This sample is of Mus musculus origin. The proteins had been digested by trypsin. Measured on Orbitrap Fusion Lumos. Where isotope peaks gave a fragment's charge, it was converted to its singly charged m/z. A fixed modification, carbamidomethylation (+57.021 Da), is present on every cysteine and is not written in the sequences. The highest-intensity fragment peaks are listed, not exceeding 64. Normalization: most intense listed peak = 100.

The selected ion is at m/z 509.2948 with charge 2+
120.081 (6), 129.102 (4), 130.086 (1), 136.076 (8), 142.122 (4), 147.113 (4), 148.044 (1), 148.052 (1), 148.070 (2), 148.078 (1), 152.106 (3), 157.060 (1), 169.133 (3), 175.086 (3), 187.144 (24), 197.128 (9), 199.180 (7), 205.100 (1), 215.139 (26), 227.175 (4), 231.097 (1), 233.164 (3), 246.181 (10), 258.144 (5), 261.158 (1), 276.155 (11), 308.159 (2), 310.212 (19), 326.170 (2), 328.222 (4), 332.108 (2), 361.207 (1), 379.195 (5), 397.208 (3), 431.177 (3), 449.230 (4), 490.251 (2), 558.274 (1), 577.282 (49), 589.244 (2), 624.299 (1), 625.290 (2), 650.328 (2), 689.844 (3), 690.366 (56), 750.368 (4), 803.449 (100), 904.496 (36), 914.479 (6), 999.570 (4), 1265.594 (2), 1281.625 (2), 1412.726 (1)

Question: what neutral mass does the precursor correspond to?
First m/z − 1.00728, then × 2: 1016.575 Da.

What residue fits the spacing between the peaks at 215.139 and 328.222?
The separation is 113.083, consistent with leucine or isoleucine (L/I) at residue mass 113.084.

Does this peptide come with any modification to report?
Negative.

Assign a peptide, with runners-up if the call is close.
#1 LTLISEDVK (very high)

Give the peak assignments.
803.449: y7, 690.366: y6, 577.282: y5, 904.496: y8, 215.139: b2, 187.144: a2, 310.212: b3-H2O, 246.181: y2, 197.128: b2-H2O, 199.180: int LI-CO, 129.102: y1-H2O, 147.113: y1, 227.175: int LI, 328.222: b3, 431.177: int SEDV, 332.108: int SED, 490.251: y4, 361.207: y3, 130.086: y1-NH3

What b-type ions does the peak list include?
b2 and b3.

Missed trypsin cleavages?
Missed cleavages: none.